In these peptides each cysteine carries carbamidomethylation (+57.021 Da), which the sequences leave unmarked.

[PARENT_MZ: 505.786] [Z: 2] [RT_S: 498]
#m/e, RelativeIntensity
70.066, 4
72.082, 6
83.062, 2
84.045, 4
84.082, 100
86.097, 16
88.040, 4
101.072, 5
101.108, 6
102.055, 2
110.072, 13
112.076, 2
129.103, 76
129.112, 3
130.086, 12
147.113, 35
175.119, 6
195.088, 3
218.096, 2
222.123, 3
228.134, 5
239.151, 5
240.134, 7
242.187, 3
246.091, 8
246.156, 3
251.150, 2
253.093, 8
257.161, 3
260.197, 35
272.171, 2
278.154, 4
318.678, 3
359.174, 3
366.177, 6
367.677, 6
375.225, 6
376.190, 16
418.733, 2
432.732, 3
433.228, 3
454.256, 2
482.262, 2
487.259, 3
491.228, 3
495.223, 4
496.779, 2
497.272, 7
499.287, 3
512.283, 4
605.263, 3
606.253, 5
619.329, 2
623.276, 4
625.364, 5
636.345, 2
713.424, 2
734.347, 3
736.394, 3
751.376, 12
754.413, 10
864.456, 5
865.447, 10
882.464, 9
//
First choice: KQELHDLK - almost certain, 99%
Monoisotopic mass: 1009.5556 Da
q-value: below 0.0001
Neutral mass: 1009.557 Da
Interpreted peaks:
147.113  y1
260.197  y2
375.225  y3
512.283  y4
625.364  y5
754.413  y6
882.464  y7
257.161  b2
499.287  b4
636.345  b5
318.678  b5(2+)
751.376  b6
376.190  b6(2+)
864.456  b7
432.732  b7(2+)
129.103  y1-H2O
130.086  y1-NH3
242.187  y2-H2O
736.394  y6-H2O
865.447  y7-NH3
433.228  y7-NH3(2+)
239.151  b2-H2O
240.134  b2-NH3
482.262  b4-NH3
734.347  b6-NH3
367.677  b6-NH3(2+)
101.108  a1
496.779  p-H2O(2+)
497.272  p-NH3(2+)
251.150  internal-LH
253.093  internal-HD
366.177  internal-LHD
495.223  internal-ELHD
84.045  Imm-E-H2O
84.082  Imm-K-NH3
86.097  Imm-L/I
88.040  Imm-D
101.072  Imm-Q
102.055  Imm-E
110.072  Imm-H

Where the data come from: Protease used: trypsin. The fragments were produced by HCD.